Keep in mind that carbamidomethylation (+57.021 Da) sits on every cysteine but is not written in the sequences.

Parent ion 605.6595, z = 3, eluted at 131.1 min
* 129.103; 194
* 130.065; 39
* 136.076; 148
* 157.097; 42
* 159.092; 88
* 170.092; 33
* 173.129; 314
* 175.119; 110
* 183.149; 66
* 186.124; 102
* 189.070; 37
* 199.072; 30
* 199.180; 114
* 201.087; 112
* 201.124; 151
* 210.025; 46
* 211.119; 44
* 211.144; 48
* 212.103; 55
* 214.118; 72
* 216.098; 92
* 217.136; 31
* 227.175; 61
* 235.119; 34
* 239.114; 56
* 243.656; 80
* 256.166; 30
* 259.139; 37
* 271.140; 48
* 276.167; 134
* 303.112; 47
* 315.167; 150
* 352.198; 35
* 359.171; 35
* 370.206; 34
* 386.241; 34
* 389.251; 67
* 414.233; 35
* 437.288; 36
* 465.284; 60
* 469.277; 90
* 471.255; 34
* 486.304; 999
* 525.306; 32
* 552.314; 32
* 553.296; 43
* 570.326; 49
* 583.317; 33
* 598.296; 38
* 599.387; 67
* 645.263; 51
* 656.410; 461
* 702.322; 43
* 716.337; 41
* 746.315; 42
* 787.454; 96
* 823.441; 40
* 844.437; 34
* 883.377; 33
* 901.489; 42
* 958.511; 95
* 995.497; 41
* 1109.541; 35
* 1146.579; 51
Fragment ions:
175.119 y1 +R
276.167 y2 +T
389.251 y3 +I
486.304 y4 +P
243.656 y4++
599.387 y5 +I
656.410 y6 +G
787.454 y7 +M
901.489 y8 +N
958.511 y9 +G
1146.579 y11 +GM
201.124 b2 +SL
315.167 b3 +N
414.233 b4 +V
471.255 b5 +G
570.326 b6 +V
259.139 y2-NH3
186.124 y3-H2O++
469.277 y4-NH3
552.314 b6-H2O
553.296 b6-NH3
173.129 a2
386.241 a4
129.103 int(VG-CO)
157.097 int(VG)
183.149 int(IP-CO)
189.070 int(GM)
211.144 int(IP)
214.118 int(NV)
256.166 int(VGV)
271.140 int(NVG)
303.112 int(MGN)
370.206 int(NVGV)
Peptide call: SLNVGVVGMGNMGIPITR
Certainty: 0.99
Modifications: none; Chemical formula: C77H135N23O23S2; Calculated mass: 1813.9543 Da; Error: +1.3 ppm; Bonds covered: 15 of 17; Source protein: Dehydrogenase-like protein (LtaPh_2510800, A0A640KNF0); Position in protein: 7-24; Measured neutral mass: 1813.957 Da; Order taken from the database: S1-L2, G8-M9

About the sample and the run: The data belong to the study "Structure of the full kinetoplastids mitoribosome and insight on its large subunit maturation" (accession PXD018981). Species in the dataset: Leishmania tarentolae and Trypanosoma cruzi cruzi. Digested with trypsin. Measured on Q Exactive (HCD).